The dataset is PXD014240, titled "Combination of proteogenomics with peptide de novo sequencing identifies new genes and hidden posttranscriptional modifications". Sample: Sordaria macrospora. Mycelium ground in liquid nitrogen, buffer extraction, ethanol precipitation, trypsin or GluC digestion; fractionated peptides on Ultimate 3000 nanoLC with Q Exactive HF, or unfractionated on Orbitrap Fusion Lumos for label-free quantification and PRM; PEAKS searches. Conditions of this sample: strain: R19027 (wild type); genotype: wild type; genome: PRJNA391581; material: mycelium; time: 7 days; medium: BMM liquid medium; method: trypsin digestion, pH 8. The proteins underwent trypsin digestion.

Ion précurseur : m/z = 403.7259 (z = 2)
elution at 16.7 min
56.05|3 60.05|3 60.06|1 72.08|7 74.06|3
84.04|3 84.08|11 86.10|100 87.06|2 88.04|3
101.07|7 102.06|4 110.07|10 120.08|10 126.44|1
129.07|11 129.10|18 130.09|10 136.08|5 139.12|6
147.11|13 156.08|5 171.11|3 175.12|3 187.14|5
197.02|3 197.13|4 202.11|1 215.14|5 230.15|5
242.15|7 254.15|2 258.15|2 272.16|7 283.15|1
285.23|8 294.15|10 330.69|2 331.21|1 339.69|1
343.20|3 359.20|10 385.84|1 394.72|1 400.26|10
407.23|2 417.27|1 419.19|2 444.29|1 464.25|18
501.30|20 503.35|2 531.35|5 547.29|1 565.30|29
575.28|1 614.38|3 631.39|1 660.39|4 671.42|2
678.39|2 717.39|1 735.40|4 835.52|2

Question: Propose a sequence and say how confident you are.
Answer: AGLTGLM[+15.9949]K (prob. 0.99)

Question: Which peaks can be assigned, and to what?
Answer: 86.10: imm L/I, 565.30: y5+, 501.30: y5-CH4SO+, 464.25: y4+, 129.10: y1-H2O+, 147.11: y1+, 84.08: imm K-NH3, 129.07: b2+, 294.15: y2+, 359.20: y7-H2O++, 130.09: y1-NH3+, 400.26: y4-CH4SO+, 272.16: int(GLT), 101.07: a2+, 242.15: b3+, 215.14: int(LT), 230.15: y2-CH4SO+, 187.14: int(LT-CO), 197.13: int(LT-H2O), 735.40: y7+, 171.11: int(GL), 74.06: imm T, 343.20: b4+, 254.15: int(GLT-H2O), 407.23: y3+, 330.69: y6-H2O++, 678.39: y6+, 339.69: y6++, 283.15: y5++, 547.29: y5-H2O+, 717.39: y7-H2O+, 394.72: p-H2O++

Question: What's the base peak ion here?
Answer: Ion: imm L/I. m/z: 86.10. Corresponds to the immonium ion of leucine or isoleucine.